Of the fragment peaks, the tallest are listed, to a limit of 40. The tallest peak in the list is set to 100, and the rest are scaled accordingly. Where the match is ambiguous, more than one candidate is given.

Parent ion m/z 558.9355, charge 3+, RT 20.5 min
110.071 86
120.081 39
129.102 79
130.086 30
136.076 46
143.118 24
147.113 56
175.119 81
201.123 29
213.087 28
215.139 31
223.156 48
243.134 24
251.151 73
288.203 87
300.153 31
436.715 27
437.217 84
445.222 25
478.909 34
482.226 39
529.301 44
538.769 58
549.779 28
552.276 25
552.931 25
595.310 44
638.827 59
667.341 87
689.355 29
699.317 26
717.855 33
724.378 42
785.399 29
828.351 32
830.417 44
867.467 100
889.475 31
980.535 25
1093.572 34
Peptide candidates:
  (pyro)-QETGSLLC(cam)HHPDVAK: 99%
PTMs: cyclisation to pyroglutamate on the N-terminus and carbamidomethylation on C8; Theoretical neutral mass: 1673.7832 Da; Precursor mass error: +0.9 ppm; Matched intensity: 42%; Bond coverage: 8 of 14; Source protein: Putative aldehyde dehydrogenase family 9 member A1-B-like (F2P81_000868, A0A2U9BKI2); Organism: Scophthalmus maximus; Observed mass: 1673.785 Da
Peak labels: 147.113: y_1; 529.301: y_5; 482.226: y_8++; 538.769: y_9++; 595.310: y_10++; 638.827: y_11++; 667.341: y_12++; 717.855: y_13++; 478.909: y_13+++; 129.102: y_1-H2O; 130.086: y_1-NH3; 201.123: y_2-NH3; 785.399: y_7-H2O; 213.087: a_2; 552.931: precursor-H2O+++; 110.071: imm H

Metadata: The biological source of the sample is Scophthalmus maximus. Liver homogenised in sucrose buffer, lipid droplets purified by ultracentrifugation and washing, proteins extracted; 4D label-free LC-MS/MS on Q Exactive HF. Experimental condition: material: liver lipid droplets; time: 48 hours post-injection; treatment: PBS injection (control). The proteins were cleaved with trypsin. Note that the data were acquired on Q Exactive HF with HCD fragmentation.